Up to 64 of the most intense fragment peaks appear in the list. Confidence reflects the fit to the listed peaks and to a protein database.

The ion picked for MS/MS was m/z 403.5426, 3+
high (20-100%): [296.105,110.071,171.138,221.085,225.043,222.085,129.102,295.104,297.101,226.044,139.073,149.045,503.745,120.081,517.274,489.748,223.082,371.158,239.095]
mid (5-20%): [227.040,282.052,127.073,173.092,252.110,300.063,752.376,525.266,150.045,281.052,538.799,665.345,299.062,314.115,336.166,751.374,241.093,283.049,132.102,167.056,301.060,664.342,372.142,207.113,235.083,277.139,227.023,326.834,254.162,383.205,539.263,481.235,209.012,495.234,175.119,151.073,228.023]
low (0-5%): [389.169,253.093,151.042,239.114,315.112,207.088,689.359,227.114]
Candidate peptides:
1. RPEHNRSEAL 90%
Theoretical neutral mass: 1207.6058 Da; Share of listed intensity explained: 12%; Protein's organism: Homo sapiens; Neutral mass: 1207.606 Da; Residues whose order the peaks leave open: R1-P2, N5-E8
Assigned peaks:
imm(H) 110.071
b8++ 503.745
y1+ 132.102
b2+ 254.162
b3+ 383.205
b9++ 539.263
b8-NH3++ 495.234
y6+ 689.359

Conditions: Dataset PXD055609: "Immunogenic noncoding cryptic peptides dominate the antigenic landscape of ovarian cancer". The sample derives from Homo sapiens. The sample: clinical group: metastatic ovarian cancer; extract: HLA class I immunopeptidome. There was no protease digestion in this experiment. Recorded with HCD fragmentation (instrument: Orbitrap Eclipse).